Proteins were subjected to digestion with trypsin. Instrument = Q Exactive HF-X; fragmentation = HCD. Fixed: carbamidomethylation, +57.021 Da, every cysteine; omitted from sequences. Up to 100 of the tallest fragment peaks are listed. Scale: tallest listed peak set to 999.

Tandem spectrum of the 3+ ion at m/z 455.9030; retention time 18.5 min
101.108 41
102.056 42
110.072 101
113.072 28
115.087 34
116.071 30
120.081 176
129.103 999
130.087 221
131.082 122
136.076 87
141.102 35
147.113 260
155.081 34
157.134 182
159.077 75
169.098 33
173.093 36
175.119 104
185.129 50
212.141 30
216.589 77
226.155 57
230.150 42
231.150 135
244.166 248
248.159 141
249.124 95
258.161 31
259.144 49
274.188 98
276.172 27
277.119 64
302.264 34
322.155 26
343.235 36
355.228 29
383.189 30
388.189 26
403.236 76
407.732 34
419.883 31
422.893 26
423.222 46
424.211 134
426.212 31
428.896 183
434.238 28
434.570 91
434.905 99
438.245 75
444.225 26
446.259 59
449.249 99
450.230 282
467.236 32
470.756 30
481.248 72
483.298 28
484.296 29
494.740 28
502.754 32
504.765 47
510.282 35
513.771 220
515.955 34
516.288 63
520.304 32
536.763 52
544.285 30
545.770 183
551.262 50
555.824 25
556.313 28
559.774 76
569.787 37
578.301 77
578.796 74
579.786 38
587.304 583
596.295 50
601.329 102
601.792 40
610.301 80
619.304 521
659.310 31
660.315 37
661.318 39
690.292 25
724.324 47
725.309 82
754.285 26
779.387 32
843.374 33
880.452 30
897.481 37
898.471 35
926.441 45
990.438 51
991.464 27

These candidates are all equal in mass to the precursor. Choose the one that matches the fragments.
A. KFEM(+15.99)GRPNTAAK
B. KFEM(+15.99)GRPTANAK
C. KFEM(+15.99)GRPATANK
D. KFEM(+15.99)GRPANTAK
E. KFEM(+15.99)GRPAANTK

Select E (KFEM(+15.99)GRPAANTK).

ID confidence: almost certain, 99%
Peaks accounted for:
101.11: a1+
102.06: immonium E
116.07: y2-NH3++
120.08: immonium F
129.10: y1-H2O+
130.09: y1-NH3+
147.11: y1+
173.09: y3-NH3++
230.15: y2-H2O+
248.16: y2+
258.16: b2-H2O+
259.14: b2-NH3+
276.17: b2+
383.19: b6++
388.19: b3-NH3+
407.73: y8++
434.57: precursor-CH4SO+++
434.91: precursor-CH4SO+++ isotope
449.25: y9-CH4SO++
450.23: precursor-NH3+++
467.24: b8++
481.25: y9++
502.75: b9++
513.77: y10-CH4SO++
536.76: y10-H2O++
545.77: y10++
551.26: b10-NH3++
559.77: b10++
587.30: y11-CH4SO++
601.33: y6+
601.79: b11-NH3++
610.30: b11++
619.30: y11++